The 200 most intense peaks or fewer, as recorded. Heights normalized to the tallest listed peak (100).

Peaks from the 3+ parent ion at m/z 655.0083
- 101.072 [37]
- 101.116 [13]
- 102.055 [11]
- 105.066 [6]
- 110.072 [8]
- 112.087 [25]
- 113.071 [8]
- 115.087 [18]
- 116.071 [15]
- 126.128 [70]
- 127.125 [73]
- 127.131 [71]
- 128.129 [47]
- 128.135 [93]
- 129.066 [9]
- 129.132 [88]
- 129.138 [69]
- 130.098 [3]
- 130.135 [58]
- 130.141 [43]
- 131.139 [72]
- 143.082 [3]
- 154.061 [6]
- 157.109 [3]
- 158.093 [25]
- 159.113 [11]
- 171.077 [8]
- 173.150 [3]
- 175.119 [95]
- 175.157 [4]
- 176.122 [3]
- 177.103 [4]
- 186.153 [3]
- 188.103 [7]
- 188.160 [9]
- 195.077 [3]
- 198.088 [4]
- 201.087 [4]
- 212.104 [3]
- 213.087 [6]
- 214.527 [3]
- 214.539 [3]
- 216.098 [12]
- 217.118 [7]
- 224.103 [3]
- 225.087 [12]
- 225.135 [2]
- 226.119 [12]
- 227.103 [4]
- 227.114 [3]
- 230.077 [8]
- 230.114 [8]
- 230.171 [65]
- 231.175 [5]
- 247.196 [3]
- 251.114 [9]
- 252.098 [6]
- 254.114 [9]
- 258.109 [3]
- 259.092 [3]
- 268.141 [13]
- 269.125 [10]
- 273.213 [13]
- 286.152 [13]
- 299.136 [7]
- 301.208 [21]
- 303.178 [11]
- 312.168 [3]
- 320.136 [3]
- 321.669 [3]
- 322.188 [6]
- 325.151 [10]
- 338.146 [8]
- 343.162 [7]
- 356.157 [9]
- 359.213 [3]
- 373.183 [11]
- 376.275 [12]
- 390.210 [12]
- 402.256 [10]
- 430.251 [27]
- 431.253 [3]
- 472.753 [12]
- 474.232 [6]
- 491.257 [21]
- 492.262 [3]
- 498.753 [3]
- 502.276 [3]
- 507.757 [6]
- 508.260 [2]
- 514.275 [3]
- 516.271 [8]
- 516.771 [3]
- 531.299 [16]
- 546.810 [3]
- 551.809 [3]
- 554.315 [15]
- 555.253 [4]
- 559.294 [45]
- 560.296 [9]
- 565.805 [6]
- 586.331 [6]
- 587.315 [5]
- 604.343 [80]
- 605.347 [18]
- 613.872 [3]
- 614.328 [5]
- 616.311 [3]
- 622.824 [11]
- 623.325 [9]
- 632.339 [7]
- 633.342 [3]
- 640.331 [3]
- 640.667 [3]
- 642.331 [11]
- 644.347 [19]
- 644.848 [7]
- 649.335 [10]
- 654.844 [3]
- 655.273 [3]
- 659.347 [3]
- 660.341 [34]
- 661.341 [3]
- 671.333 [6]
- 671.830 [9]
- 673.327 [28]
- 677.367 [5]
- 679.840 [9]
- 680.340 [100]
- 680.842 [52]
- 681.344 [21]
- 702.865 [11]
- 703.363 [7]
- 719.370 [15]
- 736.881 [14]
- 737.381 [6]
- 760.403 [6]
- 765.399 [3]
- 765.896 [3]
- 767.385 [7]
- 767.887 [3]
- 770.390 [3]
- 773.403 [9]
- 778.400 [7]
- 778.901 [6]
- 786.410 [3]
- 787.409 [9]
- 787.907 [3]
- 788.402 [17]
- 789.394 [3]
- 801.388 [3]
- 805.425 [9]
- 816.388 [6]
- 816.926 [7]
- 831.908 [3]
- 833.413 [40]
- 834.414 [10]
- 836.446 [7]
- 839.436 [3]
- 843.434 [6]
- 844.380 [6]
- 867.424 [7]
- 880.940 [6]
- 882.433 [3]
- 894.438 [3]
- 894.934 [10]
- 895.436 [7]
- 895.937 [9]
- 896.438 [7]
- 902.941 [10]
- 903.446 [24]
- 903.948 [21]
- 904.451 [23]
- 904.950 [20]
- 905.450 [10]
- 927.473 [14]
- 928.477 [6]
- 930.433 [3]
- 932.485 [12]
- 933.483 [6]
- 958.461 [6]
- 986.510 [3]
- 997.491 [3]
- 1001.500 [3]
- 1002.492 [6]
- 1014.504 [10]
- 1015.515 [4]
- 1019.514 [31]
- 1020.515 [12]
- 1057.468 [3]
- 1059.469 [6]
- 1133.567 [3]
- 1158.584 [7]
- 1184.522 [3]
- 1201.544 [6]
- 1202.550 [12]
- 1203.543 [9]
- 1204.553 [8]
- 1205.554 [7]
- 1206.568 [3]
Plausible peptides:
#1 (+229.16)-AEETQRSVNDLTSQR (firm, 99%)
PTMs: a TMT 6/10/11-plex tag on the N-terminus; Molecular formula: C76[13C]4H136N25[15N]O31; Calculated monoisotopic mass: 1961.9969 Da; Error: +3.1 ppm; Bond coverage: 14 of 14; Source protein: Myosin-7 (Myh7, Q91Z83); Organism: Mus musculus; Order not fixed by the main ion series: none
Peak labels: 680.340 is b(10)++, 175.119 is y(1), 128.135 is reporter ion, 129.132 is reporter ion, 604.343 is y(5), 127.125 is reporter ion, 131.139 is reporter ion, 127.131 is reporter ion, 126.128 is reporter ion, 129.138 is reporter ion, 230.171 is whole tag, 130.135 is reporter ion, 680.842 is b(10)++ 13C, 128.129 is reporter ion, 559.294 is b(3), 130.141 is reporter ion, 833.413 is y(7), 101.072 is imm(Q), 660.341 is b(4), 1019.514 is y(9), 430.251 is b(2), 112.087 is imm(R-NH3), 158.093 is y(1)-NH3, 681.344 is b(10)++ 13C2, 301.208 is b(1), 491.257 is y(4), 605.347 is y(5) 13C, 788.402 is b(5), 531.299 is a(3), 719.370 is y(6), 927.473 is b(6)-NH3, 736.881 is b(11)++, 273.213 is a(1), 286.152 is y(2)-NH3, 932.485 is y(8), 216.098 is SQ internal, 1020.515 is y(9) 13C, 390.210 is y(3), 472.753 is b(6)++, 373.183 is y(3)-NH3, 622.824 is b(9)++, 642.331 is b(4)-H2O, 702.865 is y(12)++, 303.178 is y(2), 102.055 is imm(E), 1014.504 is b(7)-NH3, 649.335 is p-NH3+++, 834.414 is y(7) 13C, 402.256 is a(2), 671.830 is b(10)-NH3++, 560.296 is b(3) 13C, 787.409 is b(12)++, 623.325 is b(9)++ 13C, 230.114 is TQ internal, 516.271 is b(7)++, 230.077 is ND internal, 767.385 is y(13)++, 1158.584 is y(10)-NH3, 343.162 is NDL internal, 703.363 is y(12)++ 13C, 778.400 is b(12)-H2O++, 188.103 is SQ-CO internal, 565.805 is b(8)++, 933.483 is y(8) 13C, 928.477 is b(6)-NH3 13C, 507.757 is b(7)-NH3++, 474.232 is y(4)-NH3, 586.331 is y(5)-H2O, 737.381 is b(11)++ 13C, 1002.492 is y(9)-NH3, 778.901 is b(12)-H2O++ 13C, 760.403 is a(5), 816.388 is y(7)-NH3, 671.333 is b(10)-H2O++, 587.315 is y(5)-NH3, 231.175 is whole tag 13C, 1015.515 is b(7)-NH3 13C, 198.088 is SQ-H2O internal, 157.109 is y(1)-H2O, 176.122 is y(1) 13C, 212.104 is TQ-H2O internal, 1001.500 is y(9)-H2O, 661.341 is b(4) 13C, 831.908 is y(14)++, 767.887 is y(13)++ 13C, 492.262 is y(4) 13C, 516.771 is b(7)++ 13C, 787.907 is b(12)++ 13C, 259.092 is EE internal, 770.390 is b(5)-H2O, 431.253 is b(2) 13C, 508.260 is b(7)-NH3++ 13C

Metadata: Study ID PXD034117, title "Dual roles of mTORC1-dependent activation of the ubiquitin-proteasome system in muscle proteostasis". The sample was obtained from Mus musculus. Sample conditions: material: skeletal muscle. Digestion was done with trypsin. Measurements were performed with Q Exactive HF as the instrument.